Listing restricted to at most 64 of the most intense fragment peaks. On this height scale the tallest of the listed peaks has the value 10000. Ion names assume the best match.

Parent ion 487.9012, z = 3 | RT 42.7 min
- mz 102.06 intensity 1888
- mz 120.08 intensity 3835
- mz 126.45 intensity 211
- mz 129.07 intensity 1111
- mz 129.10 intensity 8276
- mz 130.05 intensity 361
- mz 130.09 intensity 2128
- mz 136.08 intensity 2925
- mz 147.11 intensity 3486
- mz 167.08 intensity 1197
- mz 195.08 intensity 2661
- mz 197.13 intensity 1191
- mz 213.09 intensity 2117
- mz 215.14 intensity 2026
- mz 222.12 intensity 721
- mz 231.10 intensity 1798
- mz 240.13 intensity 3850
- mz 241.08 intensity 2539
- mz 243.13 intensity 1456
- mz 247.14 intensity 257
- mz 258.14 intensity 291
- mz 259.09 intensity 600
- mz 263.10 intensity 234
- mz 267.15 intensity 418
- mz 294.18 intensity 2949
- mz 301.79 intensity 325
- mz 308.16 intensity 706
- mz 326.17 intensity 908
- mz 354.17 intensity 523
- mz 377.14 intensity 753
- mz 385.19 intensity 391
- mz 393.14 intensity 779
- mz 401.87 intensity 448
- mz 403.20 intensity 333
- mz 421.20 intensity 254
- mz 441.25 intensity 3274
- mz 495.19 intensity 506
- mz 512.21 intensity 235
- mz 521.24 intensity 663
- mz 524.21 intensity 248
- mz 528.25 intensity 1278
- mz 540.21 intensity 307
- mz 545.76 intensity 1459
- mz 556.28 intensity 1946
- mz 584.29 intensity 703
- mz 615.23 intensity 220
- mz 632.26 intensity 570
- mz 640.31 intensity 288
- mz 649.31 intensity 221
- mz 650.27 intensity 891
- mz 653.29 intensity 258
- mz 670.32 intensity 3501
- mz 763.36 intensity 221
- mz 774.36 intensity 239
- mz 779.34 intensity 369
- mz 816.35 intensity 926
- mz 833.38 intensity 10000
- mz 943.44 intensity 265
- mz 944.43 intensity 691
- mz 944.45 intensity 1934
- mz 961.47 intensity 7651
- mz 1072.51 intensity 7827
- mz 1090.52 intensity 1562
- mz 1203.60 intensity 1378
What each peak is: y1 (147.11), y2 (294.18), y3 (441.25), y4 (556.28), y5 (670.32), y6 (833.38), y7 (961.47), y8 (1090.52), y8(2+) (545.76), y9 (1203.60), y9(3+) (401.87), b2 (259.09), y1-H2O (129.10), y1-NH3 (130.09), y5-NH3 (653.29), y6-NH3 (816.35), y7-NH3 (944.45), y8-H2O (1072.51), b2-H2O (241.08), b3-H2O (354.17), b6-H2O (774.36), a1 (102.06), a2 (231.10), int(EI-CO) (215.14), int(EK-H2O) (240.13), int(EI) (243.13), int(EK) (258.14), int(DF) (263.10), int(NDF) (377.14), int(YND) (393.14), int(EKY-H2O) (403.20), int(EKY) (421.20), int(KYND) (521.24), int(NDFF) (524.21), int(YNDF) (540.21), imm F (120.08), imm Y (136.08)
Possible peptides:
* EEIEKYNDFFK (99%)
Modifications: none
Formula: C68H96N14O22
Monoisotopic mass: 1460.6824 Da
Precursor mass error: -0.4 ppm
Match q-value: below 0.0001
Protein: Phosphoketolase (SMACR_06396, A0A8S8ZI62)
Location: 30-40
Species: Sordaria macrospora
Neutral mass: 1460.682 Da
Order not fixed by the main ion series: none

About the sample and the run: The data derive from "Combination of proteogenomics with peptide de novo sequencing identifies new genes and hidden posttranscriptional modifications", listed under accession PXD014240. Sample from Sordaria macrospora. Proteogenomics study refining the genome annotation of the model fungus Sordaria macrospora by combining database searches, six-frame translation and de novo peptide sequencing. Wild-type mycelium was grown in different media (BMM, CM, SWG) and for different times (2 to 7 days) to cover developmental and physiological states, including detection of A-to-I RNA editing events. The sample: strain: R19027 (wild type); genotype: wild type; genome: PRJNA391581; material: mycelium; time: 7 days; medium: BMM liquid medium; method: trypsin digestion, pH 8. For digestion, trypsin was used.